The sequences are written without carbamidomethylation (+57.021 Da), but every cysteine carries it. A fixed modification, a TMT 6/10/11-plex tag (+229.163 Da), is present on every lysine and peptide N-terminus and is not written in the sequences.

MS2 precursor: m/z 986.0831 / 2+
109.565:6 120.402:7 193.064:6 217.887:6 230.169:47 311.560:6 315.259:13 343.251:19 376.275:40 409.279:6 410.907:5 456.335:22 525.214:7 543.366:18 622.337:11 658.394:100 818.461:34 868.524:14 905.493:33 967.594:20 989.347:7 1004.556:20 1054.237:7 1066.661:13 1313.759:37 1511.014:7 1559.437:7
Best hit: LLSDPLVVSPVMDK
Estimated confidence: 0.99
Modifications: only the fixed ones
Formula: C84[13C]8H157N17[15N]2O25S
Calculated monoisotopic mass: 1970.1528 Da
Mass error: -0.6 ppm
Matched intensity: 86%
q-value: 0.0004
Measured neutral mass: 1970.152 Da
Marked peaks: 376.275 (y1), 622.337 (y3), 818.461 (y5), 905.493 (y6), 1004.556 (y7), 1313.759 (y10), 343.251 (b1), 456.335 (b2), 543.366 (b3), 658.394 (b4), 868.524 (b6), 967.594 (b7), 1066.661 (b8), 315.259 (a1), 409.279 (internal PLVV), 230.169 (cleaved tag)

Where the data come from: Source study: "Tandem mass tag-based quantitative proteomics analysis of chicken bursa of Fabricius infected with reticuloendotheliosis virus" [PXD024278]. The analysed material came from Gallus gallus. Experimental condition: strain: specific-pathogen-free chicken; material: bursa of Fabricius; fraction: 5. Protease: trypsin. Recorded with HCD fragmentation (instrument: Q Exactive Plus).